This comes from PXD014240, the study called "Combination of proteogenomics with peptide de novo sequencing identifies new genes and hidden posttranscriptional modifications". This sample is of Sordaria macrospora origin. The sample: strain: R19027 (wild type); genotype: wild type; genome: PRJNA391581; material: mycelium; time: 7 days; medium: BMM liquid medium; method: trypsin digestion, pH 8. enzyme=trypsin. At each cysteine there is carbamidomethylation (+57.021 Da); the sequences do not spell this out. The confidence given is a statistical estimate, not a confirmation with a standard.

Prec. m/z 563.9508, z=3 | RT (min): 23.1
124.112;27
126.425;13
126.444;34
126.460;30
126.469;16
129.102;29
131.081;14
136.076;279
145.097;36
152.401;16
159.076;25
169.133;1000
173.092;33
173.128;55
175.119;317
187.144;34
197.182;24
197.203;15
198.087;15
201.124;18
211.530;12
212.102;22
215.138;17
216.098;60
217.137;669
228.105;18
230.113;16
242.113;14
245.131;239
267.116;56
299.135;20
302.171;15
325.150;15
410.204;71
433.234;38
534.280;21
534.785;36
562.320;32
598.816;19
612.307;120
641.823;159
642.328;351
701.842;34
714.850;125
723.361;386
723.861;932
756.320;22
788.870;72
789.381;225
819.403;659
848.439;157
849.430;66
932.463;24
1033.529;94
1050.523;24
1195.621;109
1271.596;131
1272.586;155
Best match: LMYSQTTPRPAGPDR (firm)
Molecular formula: C72H116N22O23S
Monoisotopic mass: 1688.8304 Da
Precursor error: +0.1 ppm
Explained intensity: 37%
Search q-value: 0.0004
From protein: Protein kinase C-like (SMACR_04666, A0A8S8ZTD4)
Protein positions: 648-662
Observed mass: 1688.831 Da
Fragment ions: y1 +R (175.12), y6 (612.31), y8^2+ +PR (433.23), y10^2+ +TT (534.28), y11 +Q (1195.62), y12^2+ +S (641.82), y13^2+ +Y (723.36), y14^2+ +M (788.87), b2 +LM (245.13), y8-NH3 (848.44), y10-NH3 (1050.52), y13-NH3^2+ (714.85), a2 (217.14), Imm-Y (136.08)
Apparently also in the isolation window: ATGTTGTGSASQTVTIPCHHIR (4+), giving b2 (173.09), b3 (230.11), y4 (562.32), y6 (819.40), y8 (1033.53)